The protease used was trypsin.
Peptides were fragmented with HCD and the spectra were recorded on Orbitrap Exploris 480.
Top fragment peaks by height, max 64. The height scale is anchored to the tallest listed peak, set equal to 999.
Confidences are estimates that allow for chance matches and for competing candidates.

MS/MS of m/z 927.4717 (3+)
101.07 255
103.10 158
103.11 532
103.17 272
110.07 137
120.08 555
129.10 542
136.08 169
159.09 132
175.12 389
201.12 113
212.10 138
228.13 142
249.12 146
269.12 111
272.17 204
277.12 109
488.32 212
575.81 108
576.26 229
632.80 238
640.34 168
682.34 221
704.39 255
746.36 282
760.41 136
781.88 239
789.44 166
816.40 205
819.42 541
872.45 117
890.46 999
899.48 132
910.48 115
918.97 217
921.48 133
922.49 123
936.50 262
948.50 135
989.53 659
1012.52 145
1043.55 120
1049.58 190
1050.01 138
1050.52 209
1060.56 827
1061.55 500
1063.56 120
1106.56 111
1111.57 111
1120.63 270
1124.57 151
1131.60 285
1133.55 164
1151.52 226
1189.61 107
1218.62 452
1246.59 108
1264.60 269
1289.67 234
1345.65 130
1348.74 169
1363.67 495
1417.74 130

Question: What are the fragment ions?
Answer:
- y(1) +R, 175.12
- y(4) +SII, 488.32
- y(6) +TD, 704.39
- y(7) +D, 819.42
- y(8) +A, 890.46
- y(9) +V, 989.53
- y(10) +A, 1060.56
- y(11) +A, 1131.60
- y(12) +S, 1218.62
- y(13) +A, 1289.67
- y(14) +Q, 1417.74
- b(2) +EF, 277.12
- b(9), 1151.52
- b(9)++, 576.26
- b(10) +L, 1264.60
- b(10)++, 632.80
- b(11) +V, 1363.67
- b(11)++, 682.34
- b(12)++ +Q, 746.36
- b(13)++ +A, 781.88
- y(8)-H2O, 872.45
- y(10)-NH3, 1043.55
- b(10)-H2O, 1246.59
- b(11)-H2O, 1345.65
- b(14)-H2O++, 816.40
- a(2), 249.12
- precursor-H2O+++, 921.48
- internal SI, 201.12
- internal VQ, 228.13
- imm(Q), 101.07
- imm(F), 120.08

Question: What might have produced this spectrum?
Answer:
* EFAENFRQELVQASAAVADTDSIIR [99%]

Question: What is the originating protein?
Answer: FtsX-like permease family protein (Amuc_0334, B2UMW7), residues 253 to 277.

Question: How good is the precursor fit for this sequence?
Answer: With a calculated m/z of 927.4665, the error comes to +5.6 ppm.